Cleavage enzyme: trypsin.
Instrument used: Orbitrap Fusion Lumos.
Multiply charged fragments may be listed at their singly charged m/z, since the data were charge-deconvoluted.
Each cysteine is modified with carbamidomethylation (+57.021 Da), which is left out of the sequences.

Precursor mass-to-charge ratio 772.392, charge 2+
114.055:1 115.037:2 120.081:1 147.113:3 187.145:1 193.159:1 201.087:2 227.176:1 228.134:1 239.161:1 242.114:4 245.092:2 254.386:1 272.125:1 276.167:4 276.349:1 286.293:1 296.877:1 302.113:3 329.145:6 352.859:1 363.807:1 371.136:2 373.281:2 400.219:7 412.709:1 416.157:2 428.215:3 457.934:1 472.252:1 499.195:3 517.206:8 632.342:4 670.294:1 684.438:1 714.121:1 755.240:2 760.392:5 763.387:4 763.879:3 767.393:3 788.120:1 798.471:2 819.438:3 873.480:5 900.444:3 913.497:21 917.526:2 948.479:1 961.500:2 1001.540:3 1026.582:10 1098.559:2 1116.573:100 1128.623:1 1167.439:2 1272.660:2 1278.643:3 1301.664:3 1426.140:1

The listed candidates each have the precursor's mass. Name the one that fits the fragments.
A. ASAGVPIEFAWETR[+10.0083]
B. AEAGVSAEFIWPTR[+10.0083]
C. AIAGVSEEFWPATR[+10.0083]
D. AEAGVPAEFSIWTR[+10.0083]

Best fit: D

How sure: high
Explained peaks: 120.08 imm(F); 201.09 b2; 228.13 int. AGV; 272.13 b3; 329.15 b4; 400.22 a5; 428.22 b5; 472.25 y3; 763.39 parent-H2O++; 763.88 parent-NH3++; 819.44 y6; 948.48 y7; 1098.56 y9-H2O; 1116.57 y9; 1272.66 y11